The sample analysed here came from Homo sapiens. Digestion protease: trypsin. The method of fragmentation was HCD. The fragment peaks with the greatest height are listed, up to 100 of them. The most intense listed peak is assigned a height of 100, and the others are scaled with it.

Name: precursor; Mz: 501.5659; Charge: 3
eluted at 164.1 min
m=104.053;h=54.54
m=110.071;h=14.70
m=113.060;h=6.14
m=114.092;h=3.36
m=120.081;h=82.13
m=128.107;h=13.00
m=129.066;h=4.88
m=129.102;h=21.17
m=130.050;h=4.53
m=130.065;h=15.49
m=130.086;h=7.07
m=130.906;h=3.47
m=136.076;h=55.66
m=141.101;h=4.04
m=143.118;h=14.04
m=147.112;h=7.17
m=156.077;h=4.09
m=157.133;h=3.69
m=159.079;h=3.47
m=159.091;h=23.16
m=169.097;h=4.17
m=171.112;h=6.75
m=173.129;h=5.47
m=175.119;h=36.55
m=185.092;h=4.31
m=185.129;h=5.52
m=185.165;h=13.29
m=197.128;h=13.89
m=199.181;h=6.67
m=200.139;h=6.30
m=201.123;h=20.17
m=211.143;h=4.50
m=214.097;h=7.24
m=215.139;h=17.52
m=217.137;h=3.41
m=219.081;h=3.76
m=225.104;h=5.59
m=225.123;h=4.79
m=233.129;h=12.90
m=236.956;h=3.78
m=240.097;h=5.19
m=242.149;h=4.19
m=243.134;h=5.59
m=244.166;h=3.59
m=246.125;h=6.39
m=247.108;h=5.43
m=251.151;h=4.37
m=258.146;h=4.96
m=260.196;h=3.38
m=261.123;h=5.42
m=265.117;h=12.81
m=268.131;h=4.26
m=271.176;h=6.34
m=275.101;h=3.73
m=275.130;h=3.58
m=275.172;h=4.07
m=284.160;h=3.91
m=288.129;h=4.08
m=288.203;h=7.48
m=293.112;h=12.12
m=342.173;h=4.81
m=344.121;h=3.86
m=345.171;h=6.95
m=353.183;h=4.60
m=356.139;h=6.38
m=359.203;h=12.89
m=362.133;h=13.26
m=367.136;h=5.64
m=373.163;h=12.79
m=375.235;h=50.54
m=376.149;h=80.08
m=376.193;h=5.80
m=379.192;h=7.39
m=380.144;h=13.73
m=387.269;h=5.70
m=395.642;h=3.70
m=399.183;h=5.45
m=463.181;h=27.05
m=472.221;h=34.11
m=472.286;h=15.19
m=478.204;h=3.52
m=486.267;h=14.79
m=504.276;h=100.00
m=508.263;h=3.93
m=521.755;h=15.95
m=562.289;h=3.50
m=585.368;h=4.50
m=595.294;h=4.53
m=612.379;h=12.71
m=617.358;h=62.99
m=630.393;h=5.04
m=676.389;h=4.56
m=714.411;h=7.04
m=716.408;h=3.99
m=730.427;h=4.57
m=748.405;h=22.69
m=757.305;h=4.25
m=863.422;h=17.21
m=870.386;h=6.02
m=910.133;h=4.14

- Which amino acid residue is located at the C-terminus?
  R = arginine.

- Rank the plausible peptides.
  (+42.01)-SYSPYDMLESIR
Confidence: secure

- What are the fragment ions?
  175.119 (y1) | 288.203 (y2) | 375.235 (y3) | 504.276 (y4) | 617.358 (y5) | 748.405 (y6) | 863.422 (y7) | 130.050 (b1) | 293.112 (b2) | 380.144 (b3) | 271.176 (y2-NH3) | 486.267 (y4-H2O) | 275.101 (b2-H2O) | 362.133 (b3-H2O) | 265.117 (a2) | 376.149 (int. PYD) | 463.181 (int. SPYD) | 104.053 (immonium M) | 136.076 (immonium Y)

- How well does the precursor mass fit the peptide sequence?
  m/z calculated: 501.5659. Resulting error: 0.0 ppm.

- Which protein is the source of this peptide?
  Annexin A2 (ANXA2, P07355), residues 234 to 245 (not unique: other genes encoding it, 1).